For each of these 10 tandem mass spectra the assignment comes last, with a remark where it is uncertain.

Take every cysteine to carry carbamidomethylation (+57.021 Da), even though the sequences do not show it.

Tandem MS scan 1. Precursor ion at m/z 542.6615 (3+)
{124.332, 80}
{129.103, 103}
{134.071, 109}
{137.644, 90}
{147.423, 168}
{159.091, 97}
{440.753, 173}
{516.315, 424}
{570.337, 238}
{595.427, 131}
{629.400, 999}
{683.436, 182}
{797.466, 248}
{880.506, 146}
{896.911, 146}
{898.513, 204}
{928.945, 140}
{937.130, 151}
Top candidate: RAQITLNTVLAQLGK, probability 90%
Modifications: none | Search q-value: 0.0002 | Taxon: Trichoplusia ni | Measured neutral mass: 1624.963 Da
Fragment matches: 516.315 (y5), 629.400 (y6 +L), 570.337 (b5), 797.466 (b7 +LN), 898.513 (b8 +T), 129.103 (y1-18), 880.506 (b8-18), 440.753 (b8-18^2)

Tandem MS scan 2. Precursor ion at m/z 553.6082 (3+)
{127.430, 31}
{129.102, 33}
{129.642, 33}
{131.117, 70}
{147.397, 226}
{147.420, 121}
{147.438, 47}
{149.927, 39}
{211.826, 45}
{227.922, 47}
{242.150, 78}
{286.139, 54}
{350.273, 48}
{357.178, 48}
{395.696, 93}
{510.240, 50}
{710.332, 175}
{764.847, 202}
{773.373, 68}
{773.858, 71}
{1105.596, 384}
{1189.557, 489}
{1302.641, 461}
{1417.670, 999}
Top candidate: LQDIGVENSEENRR, probability 90%
Modifications: none | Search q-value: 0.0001 | Taxon: Trichoplusia ni | Measured neutral mass: 1657.803 Da
Fragment matches: 395.696 (y6^2), 1189.557 (y10), 1302.641 (y11 +I), 1417.670 (y12 +D), 773.373 (y13^2 +Q), 242.150 (b2 +LQ), 357.178 (b3 +D), 764.847 (y13-17^2), 286.139 (internal-DIG)

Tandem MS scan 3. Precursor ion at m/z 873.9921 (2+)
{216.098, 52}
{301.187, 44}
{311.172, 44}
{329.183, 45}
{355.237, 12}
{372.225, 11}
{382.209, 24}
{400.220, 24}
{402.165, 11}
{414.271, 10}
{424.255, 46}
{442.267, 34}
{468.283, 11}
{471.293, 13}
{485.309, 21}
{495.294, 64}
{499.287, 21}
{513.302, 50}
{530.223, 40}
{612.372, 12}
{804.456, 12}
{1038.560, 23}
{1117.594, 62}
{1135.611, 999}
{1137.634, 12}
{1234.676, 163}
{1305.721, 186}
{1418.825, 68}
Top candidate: SAGLLAVPSFSTLQSLR, probability 90%
Modifications: none | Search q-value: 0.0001 | Measured neutral mass: 1745.970 Da
Fragment matches: 804.456 (y7), 1038.560 (y9 +SF), 1135.611 (y10 +P), 1234.676 (y11 +V), 1305.721 (y12 +A), 216.098 (b3 +SAG), 329.183 (b4 +L), 442.267 (b5 +L), 513.302 (b6 +A), 612.372 (b7 +V), 1117.594 (y10-18), 311.172 (b4-18), 424.255 (b5-18), 495.294 (b6-18), 301.187 (a4), 414.271 (a5), 485.309 (a6), 355.237 (internal-AGLL)

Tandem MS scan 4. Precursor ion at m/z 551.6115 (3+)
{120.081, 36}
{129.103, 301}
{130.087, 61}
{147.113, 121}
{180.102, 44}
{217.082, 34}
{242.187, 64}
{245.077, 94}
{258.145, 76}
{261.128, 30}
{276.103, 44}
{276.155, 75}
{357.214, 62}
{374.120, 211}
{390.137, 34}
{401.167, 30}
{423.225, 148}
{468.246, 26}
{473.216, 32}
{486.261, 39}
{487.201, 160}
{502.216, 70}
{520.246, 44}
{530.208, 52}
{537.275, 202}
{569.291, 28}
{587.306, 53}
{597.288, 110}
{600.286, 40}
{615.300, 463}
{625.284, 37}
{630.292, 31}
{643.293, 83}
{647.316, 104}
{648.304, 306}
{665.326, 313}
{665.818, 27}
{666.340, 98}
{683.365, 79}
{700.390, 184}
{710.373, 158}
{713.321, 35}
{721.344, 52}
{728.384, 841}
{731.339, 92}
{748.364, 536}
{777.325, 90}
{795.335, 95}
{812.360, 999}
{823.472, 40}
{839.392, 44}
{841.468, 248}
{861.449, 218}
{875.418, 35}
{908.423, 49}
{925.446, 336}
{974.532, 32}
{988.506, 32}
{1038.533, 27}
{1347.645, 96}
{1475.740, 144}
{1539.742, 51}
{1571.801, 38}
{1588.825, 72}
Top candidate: LKDEELLM[+15.9949]QNFEK, probability 99%
Modifications: oxidation on M8 | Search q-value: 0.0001 | Measured neutral mass: 1651.813 Da
Fragment matches: 147.113 (y1 +K), 276.155 (y2 +E), 423.225 (y3 +F), 665.326 (y5 +QN), 812.360 (y6 +M[+15.9949]), 925.446 (y7 +L), 1038.533 (y8 +L), 1539.742 (y12), 242.187 (b2 +LK), 357.214 (b3 +D), 486.261 (b4 +E), 615.300 (b5 +E), 728.384 (b6 +L), 841.468 (b7 +L), 988.506 (b8 +M[+15.9949]), 129.103 (y1-18), 130.087 (y1-17), 258.145 (y2-18), 520.246 (y4-17), 647.316 (y5-18), 648.304 (y5-17), 748.364 (y6-64), 795.335 (y6-17), 861.449 (y7-64), 908.423 (y7-17), 974.532 (y8-64), 1347.645 (y11-64), 1475.740 (y12-64), 468.246 (b4-18), 597.288 (b5-18), 710.373 (b6-18), 587.306 (a5), 700.390 (a6), 217.082 (internal-DE-28), 245.077 (internal-DE), 261.128 (internal-LM[+15.9949]), 276.103 (internal-M[+15.9949]Q), 374.120 (internal-DEE), 487.201 (internal-DEEL), 502.216 (internal-KDEE), 120.081 (immonium F)

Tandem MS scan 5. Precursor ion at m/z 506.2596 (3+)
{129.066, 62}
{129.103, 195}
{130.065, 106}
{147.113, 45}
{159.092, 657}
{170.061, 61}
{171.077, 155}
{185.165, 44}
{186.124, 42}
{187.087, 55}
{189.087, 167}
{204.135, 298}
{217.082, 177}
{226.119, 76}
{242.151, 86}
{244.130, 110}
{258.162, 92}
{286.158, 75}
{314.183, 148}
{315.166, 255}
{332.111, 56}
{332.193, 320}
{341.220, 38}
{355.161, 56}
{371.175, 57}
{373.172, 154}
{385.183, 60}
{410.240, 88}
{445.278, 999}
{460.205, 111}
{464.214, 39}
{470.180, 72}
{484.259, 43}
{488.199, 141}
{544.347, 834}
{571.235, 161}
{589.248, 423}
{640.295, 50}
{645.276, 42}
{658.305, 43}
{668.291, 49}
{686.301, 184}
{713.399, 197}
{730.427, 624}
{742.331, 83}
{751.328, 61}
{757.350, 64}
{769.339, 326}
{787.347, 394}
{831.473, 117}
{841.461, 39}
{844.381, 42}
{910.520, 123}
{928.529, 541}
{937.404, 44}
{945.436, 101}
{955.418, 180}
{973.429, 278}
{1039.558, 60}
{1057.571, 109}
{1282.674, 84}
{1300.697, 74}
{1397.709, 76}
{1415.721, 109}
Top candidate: TDDKEPTWVLQGK, probability 99%
Modifications: none | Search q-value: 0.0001 | Taxon: Trichoplusia ni | Measured neutral mass: 1515.757 Da
Fragment matches: 147.113 (y1 +K), 204.135 (y2 +G), 332.193 (y3 +Q), 445.278 (y4 +L), 544.347 (y5 +V), 730.427 (y6 +W), 831.473 (y7 +T), 928.529 (y8 +P), 1057.571 (y9 +E), 1300.697 (y11 +DK), 1415.721 (y12 +D), 217.082 (b2 +TD), 332.111 (b3 +D), 460.205 (b4 +K), 589.248 (b5 +E), 686.301 (b6 +P), 787.347 (b7 +T), 973.429 (b8 +W), 129.103 (y1-18), 186.124 (y2-18), 314.183 (y3-18), 315.166 (y3-17), 713.399 (y6-17), 910.520 (y8-18), 1039.558 (y9-18), 1282.674 (y11-18), 1397.709 (y12-18), 571.235 (b5-18), 668.291 (b6-18), 769.339 (b7-18), 955.418 (b8-18), 189.087 (a2), 658.305 (a6), 945.436 (a8), 242.151 (internal-LQ), 244.130 (internal-DK), 258.162 (internal-WV-28), 286.158 (internal-WV), 341.220 (internal-VLQ), 355.161 (internal-DKE-18), 373.172 (internal-DKE), 484.259 (internal-PTWV), 488.199 (internal-DDKE), 159.092 (immonium W)

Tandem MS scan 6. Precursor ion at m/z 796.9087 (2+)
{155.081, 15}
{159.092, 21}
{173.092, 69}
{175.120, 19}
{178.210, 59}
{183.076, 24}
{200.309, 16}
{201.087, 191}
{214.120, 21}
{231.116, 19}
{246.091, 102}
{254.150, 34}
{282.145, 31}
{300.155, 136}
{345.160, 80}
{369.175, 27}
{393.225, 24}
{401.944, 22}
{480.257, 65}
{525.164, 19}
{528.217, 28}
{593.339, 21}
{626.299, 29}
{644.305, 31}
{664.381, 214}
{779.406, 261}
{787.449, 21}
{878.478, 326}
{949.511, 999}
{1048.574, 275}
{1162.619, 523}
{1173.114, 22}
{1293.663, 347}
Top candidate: EAVMNVAVDALSAFR, probability 99%
Modifications: none | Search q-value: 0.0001 | Measured neutral mass: 1591.803 Da
Fragment matches: 175.120 (y1 +R), 393.225 (y3 +AF), 480.257 (y4 +S), 593.339 (y5 +L), 664.381 (y6 +A), 779.406 (y7 +D), 878.478 (y8 +V), 949.511 (y9 +A), 1048.574 (y10 +V), 1162.619 (y11 +N), 1293.663 (y12 +M), 201.087 (b2 +EA), 300.155 (b3 +V), 644.305 (b6 +MNV), 183.076 (b2-18), 282.145 (b3-18), 528.217 (b5-17), 626.299 (b6-18), 173.092 (a2), 214.120 (internal-NV), 231.116 (internal-VM), 246.091 (internal-MN), 345.160 (internal-VMN)

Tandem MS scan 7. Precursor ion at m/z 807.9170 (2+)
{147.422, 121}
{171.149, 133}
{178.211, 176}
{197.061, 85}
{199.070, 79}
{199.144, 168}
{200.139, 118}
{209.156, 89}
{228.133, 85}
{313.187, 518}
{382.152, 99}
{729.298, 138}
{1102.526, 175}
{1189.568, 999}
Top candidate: VVNISSSCGHLSNLK, probability 90%
Modifications: only the fixed ones | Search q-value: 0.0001 | Taxon: Trichoplusia ni | Measured neutral mass: 1613.819 Da
Fragment matches: 1102.526 (y10), 1189.568 (y11 +S), 199.144 (b2 +VV), 313.187 (b3 +N), 171.149 (a2), 200.139 (internal-NI-28), 228.133 (internal-NI)

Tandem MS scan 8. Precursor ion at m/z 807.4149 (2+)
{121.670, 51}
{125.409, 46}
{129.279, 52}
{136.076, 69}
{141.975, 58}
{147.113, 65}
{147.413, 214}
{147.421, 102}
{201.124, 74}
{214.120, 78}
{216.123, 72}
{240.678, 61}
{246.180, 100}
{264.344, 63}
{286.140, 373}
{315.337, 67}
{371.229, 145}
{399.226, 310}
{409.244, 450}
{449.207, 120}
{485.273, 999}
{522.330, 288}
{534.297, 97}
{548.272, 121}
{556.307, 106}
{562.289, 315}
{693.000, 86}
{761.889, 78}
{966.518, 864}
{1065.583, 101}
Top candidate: GVGM[+15.9949]STVPVDVAPPSGK, probability 90%
Modifications: oxidation on M4 | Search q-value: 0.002 | Taxon: Trichoplusia ni | Measured neutral mass: 1612.815 Da
Fragment matches: 147.113 (y1 +K), 485.273 (y5), 556.307 (y6 +A), 966.518 (y10), 1065.583 (y11 +V), 214.120 (b3 +GVG), 286.140 (internal-DVA)

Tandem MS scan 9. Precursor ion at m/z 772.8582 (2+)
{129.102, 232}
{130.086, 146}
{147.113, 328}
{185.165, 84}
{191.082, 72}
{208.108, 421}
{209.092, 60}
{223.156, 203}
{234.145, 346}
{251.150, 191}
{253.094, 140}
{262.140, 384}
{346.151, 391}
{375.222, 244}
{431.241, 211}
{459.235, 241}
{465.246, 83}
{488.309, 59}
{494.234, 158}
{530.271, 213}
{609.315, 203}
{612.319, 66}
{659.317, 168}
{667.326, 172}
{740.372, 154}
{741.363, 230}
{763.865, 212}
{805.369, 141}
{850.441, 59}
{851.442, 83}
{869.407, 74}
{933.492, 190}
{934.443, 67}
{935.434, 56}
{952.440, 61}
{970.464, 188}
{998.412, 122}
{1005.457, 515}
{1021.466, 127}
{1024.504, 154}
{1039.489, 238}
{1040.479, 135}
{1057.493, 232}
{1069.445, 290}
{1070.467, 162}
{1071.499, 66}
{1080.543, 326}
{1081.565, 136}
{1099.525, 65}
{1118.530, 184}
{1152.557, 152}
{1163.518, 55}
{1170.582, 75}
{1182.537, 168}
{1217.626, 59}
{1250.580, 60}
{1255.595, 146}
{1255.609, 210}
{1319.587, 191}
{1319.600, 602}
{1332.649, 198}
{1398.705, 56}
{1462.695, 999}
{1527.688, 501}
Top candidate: QPHLAEM[+15.9949]LDEMSK, probability 98%
Modifications: oxidation on M7 | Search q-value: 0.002 | Measured neutral mass: 1543.702 Da
Fragment matches: 147.113 (y1 +K), 234.145 (y2 +S), 494.234 (y4 +EM), 998.412 (y8), 1069.445 (y9 +A), 1182.537 (y10 +L), 1319.600 (y11 +H), 129.102 (y1-18), 130.086 (y1-17), 1005.457 (y9-64), 1255.595 (y11-64), 208.108 (b2-18), 209.092 (b2-17), 346.151 (b3-17), 459.235 (b4-17), 530.271 (b5-17), 659.317 (b6-17), 805.369 (b7-18), 1163.518 (b10-17), 763.865 (prec-18^2)

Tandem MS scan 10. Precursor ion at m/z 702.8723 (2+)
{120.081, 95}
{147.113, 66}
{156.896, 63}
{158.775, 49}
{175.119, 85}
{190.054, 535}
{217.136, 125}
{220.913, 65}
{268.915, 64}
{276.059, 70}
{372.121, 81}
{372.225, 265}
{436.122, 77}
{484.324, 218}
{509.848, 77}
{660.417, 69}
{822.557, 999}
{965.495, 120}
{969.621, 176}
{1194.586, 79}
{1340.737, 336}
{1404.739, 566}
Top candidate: [+42.0106]-M[+15.9949]MDFPLKPVIR, probability 80%; [+42.0106]-MM[+15.9949]DFPLKPVIR, probability 15%
The doubt is over which residue is modified.
Taxon: Trichoplusia ni | Measured neutral mass: 1403.730 Da
Fragment matches under the best match: 175.119 (y1 +R), 484.324 (y4 +PVI), 822.557 (y7 +PLK), 969.621 (y8 +F), 190.054 (b1 +[+42.0106]-M[+15.9949]), 436.122 (b3 +MD), 372.121 (b3-64), 1404.739 (prec), 120.081 (immonium F)

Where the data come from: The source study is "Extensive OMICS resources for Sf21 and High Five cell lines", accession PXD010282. Species in the dataset: Spodoptera frugiperda and Trichoplusia ni. Cleaved with trypsin. Peaks come from MaxQuant's processed lists, in which most multiply charged fragments are given as 1+.